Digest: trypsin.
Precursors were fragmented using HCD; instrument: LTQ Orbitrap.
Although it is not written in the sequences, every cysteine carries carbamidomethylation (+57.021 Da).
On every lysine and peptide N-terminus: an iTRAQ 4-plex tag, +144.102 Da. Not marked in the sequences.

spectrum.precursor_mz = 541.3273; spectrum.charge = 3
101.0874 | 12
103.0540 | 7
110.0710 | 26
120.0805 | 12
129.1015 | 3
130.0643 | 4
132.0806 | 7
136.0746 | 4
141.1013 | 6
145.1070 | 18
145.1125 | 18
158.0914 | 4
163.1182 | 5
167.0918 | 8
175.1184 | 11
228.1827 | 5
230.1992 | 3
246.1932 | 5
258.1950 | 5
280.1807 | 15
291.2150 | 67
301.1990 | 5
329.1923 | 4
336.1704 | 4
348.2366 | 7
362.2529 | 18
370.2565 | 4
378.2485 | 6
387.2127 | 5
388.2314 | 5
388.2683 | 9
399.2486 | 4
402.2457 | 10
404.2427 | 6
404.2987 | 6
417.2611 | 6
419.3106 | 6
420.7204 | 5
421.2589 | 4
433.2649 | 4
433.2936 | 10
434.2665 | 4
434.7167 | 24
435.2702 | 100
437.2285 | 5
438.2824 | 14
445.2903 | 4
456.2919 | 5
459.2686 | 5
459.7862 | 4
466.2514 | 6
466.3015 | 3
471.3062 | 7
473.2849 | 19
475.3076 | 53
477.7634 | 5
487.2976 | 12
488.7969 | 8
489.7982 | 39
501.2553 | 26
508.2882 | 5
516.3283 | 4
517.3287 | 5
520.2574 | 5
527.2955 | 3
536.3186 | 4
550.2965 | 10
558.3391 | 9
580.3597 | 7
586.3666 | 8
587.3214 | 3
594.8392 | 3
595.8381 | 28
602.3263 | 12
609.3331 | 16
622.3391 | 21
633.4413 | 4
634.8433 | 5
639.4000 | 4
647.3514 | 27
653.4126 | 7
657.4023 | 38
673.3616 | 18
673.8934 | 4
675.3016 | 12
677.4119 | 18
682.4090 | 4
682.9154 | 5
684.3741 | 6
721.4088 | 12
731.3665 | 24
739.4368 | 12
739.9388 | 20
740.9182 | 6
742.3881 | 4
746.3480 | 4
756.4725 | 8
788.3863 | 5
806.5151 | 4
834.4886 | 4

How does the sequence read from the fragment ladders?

The 3+ precursor ion, m/z 541.3273, has neutral mass 1620.960 Da.

y fragments, read from the C-terminus, starting with one water and one proton (19.018):
y1 291.2150: +272.1972 = K(+144.10)
y2 362.2529: +71.0379 = A
y3 433.2936: +71.0407 = A
y4 580.3597: +147.0661 = F
y5 677.4119: +97.0522 = P
Going from the last y ion to the whole peptide (MH+): 944.56 = residues not identified by this step

b series | from N-terminus | start H+ (1.007):
b? 459.2686: +458.2613 = residues not identified by this step
b? 558.3391: +99.0705 = V
b? 673.3616: +115.0225 = D

From b 673.3616, y 677.4119 and the neutral mass: 272.20 = K(+144.10)

That gives (458.2613 Da)VDKPFAAK; these steps do not settle the rest.

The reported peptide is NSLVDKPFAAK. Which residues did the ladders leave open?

[iTRAQ4plex]-NSL accounts for the 458.2613 gap (calc. 458.261).
Its calculated mass is 1620.956 Da, and the precursor gives 1620.960.

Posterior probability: 99%
Fragment assignments: 291.2150 = y1, 475.3076 = y6^2, 473.2849 = b6^2, 677.4119 = y5, 362.2529 = y2, 673.3616 = b5, 120.0805 = imm. F, 487.2976 = internal-VDK, 433.2936 = y3, 558.3391 = b4, 580.3597 = y4, 682.9154 = y10^2 M+1, 517.3287 = internal-KPF, 459.2686 = b3, 682.4090 = y10^2